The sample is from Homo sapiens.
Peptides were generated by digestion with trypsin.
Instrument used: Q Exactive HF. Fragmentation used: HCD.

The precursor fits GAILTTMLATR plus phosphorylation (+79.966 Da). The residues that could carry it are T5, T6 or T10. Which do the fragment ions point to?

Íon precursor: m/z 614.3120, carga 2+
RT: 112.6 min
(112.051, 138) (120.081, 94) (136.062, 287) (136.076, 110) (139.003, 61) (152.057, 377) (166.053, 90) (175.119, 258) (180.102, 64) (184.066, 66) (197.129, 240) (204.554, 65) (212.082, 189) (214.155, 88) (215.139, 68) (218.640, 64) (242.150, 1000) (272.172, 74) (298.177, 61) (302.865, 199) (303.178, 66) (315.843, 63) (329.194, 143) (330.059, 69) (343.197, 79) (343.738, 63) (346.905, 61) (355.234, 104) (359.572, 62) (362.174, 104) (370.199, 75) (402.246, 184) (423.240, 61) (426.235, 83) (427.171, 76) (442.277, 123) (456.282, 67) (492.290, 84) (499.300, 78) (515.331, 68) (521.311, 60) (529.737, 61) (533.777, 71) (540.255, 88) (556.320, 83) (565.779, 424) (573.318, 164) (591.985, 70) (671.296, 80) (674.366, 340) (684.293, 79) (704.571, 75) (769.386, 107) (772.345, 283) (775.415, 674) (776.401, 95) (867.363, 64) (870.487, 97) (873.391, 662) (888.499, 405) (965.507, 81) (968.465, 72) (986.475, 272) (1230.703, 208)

The modification sits at T10, so the peptide is GAILTTMLAT(+79.97)R. Fits T10, not T6: y3 at 427.171, y4 at 540.255 and y5 at 671.296. Ion evidence (y4 at 540.255, y5 at 671.296 and y6 at 772.345) fits T10, not T5.

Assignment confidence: confident
Identified fragments:
| m/z | ion |
|---|---|
| 175.12 | y1 |
| 427.17 | y3 |
| 540.26 | y4 |
| 671.30 | y5 |
| 772.35 | y6 |
| 873.39 | y7 |
| 986.48 | y8 |
| 242.15 | b3 |
| 355.23 | b4 |
| 456.28 | b5 |
| 329.19 | y3-H3PO4 |
| 442.28 | y4-H3PO4 |
| 573.32 | y5-H3PO4 |
| 674.37 | y6-H3PO4 |
| 775.42 | y7-H3PO4 |
| 888.50 | y8-H3PO4 |
| 968.47 | y8-H2O |
| 214.16 | a3 |
| 197.13 | int(LT-H2O) |
| 215.14 | int(LT) |